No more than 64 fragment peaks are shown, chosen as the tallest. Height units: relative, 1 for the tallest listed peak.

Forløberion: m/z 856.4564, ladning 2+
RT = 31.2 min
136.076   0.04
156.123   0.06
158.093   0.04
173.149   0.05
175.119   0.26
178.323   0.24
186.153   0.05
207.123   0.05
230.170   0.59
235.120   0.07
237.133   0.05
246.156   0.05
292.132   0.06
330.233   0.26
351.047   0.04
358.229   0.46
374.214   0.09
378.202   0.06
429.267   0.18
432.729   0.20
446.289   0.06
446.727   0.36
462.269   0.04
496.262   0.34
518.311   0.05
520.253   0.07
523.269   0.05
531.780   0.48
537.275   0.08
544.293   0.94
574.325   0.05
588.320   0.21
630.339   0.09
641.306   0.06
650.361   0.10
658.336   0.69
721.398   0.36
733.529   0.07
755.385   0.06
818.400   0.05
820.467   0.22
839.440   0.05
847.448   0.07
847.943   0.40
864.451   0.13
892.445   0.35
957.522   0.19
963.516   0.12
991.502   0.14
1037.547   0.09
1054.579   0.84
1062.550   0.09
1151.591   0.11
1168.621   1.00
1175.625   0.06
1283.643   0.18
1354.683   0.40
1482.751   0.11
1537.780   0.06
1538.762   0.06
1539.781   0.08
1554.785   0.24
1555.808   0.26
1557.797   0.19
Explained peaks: 175.119: y1+, 246.156: y2+, 374.214: y3+, 537.275: y4+, 650.361: y5+, 721.398: y6+, 820.467: y7+, 957.522: y8+, 1054.579: y9+, 1168.621: y10+, 1283.643: y11+, 1354.683: y12+, 358.229: b1+, 429.267: b2+, 544.293: b3+, 658.336: b4+, 755.385: b5+, 892.445: b6+, 446.727: b6++, 991.502: b7+, 496.262: b7++, 1062.550: b8+, 531.780: b8++, 1175.625: b9+, 588.320: b9++, 1537.780: b12+, 158.093: y1-NH3+, 520.253: y4-NH3+, 1037.547: y9-NH3+, 1151.591: y10-NH3+, 641.306: b4-NH3+, 523.269: b8-NH3++, 330.233: a1+, 630.339: a4+, 864.451: a6+, 963.516: a7+, 847.448: p-H2O++, 847.943: p-NH3++, 207.123: internal-PH-CO, 235.120: internal-PH, 237.133: internal-HV, 518.311: internal-PHVAL, 136.076: imm Y, 230.170: tag ion
Proposed sequence: [TMT6plex]-QADNPHVALYQAR (confidence 99%)
Calculated mass: 1710.9005 Da | Precursor error: -1.3 ppm | Intensity explained: 84% | Cleavages seen: 12 of 12 | Organism: Homo sapiens | Precursor neutral mass: 1710.898 Da | Order taken from the database: none

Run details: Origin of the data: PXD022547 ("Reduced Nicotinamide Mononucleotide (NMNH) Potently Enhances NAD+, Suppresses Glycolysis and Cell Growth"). The specimen is from Homo sapiens. Experimental condition: material: cultured cells. Digested with trypsin. The instrument was Orbitrap Fusion Lumos, and the fragmentation method was HCD.